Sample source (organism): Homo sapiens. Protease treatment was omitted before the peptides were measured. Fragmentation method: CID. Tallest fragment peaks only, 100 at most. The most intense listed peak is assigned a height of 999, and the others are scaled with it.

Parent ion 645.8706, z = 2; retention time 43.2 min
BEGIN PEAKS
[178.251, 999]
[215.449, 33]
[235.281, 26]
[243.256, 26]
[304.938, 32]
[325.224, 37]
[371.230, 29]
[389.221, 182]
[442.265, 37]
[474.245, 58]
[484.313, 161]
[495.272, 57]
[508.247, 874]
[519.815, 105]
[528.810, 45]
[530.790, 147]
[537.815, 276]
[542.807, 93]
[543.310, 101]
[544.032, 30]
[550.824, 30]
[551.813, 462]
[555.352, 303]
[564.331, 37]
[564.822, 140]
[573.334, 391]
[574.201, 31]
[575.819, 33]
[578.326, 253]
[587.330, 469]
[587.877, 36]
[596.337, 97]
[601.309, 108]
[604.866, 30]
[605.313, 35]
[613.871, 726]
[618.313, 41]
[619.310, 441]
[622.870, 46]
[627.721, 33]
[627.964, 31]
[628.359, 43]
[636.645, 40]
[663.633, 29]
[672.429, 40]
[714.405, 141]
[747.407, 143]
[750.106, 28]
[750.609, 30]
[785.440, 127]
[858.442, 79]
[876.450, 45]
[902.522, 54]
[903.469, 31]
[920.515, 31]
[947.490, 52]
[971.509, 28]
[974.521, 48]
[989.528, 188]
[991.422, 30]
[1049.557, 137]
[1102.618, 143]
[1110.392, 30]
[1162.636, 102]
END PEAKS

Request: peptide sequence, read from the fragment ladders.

Neutral mass 1289.727 Da (precursor m/z 645.8706, 2+).

Stepping through the y ions from the C-terminus, beginning from water plus a proton (19.018):
y ion 672.429: +653.411 = residues left unassigned
y ion 902.522: +230.093 = a gap, perhaps E + T, or M + V
y ion 1049.557: +147.035 = M(+15.99)
y ion 1162.636: +113.079 = L/I
From the final y ion to the whole peptide (MH+): 128.10 = K

b ladder, read from the N-terminal end, beginning with a proton (1.007):
b ion 389.221: +388.214 = residues left unassigned
b ion 619.310: +230.089 = a gap, perhaps E + T, or M + V
b ion 747.407: +128.097 = K
b ion 876.450: +129.043 = E
b ion 989.528: +113.078 = L/I
b ion 1102.618: +113.090 = L/I
MH+ - H2O - last b ion: 170.11 = a gap, perhaps A + V, or G + L/I

Partial sequence: KLM(+15.99){230.089}KELL{170.11}. Each L may be isoleucine.

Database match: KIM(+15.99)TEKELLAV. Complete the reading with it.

- TE: calculated 230.090, observed 230.089
- AV: calculated 170.106, observed 170.11
Whole peptide: calculated 1289.726 Da, measured 1289.727.

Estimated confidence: 99%
Fragment matches:
* 325.22 = b3-CH4SO
* 371.23 = internal KEL
* 389.22 = b3
* 484.31 = internal KELL
* 495.27 = b8++
* 542.81 = b9-H2O++
* 543.31 = b9-H2O++ isotope
* 551.81 = b9++
* 578.33 = b10-H2O++
* 587.33 = b10++
* 601.31 = b5-H2O
* 613.87 = p-CH4SO++
* 619.31 = b5
* 672.43 = y6
* 747.41 = b6
* 858.44 = b7-H2O
* 876.45 = b7
* 902.52 = y8
* 971.51 = b8-H2O
* 989.53 = b8
* 1049.56 = y9
* 1102.62 = b9
* 1162.64 = y10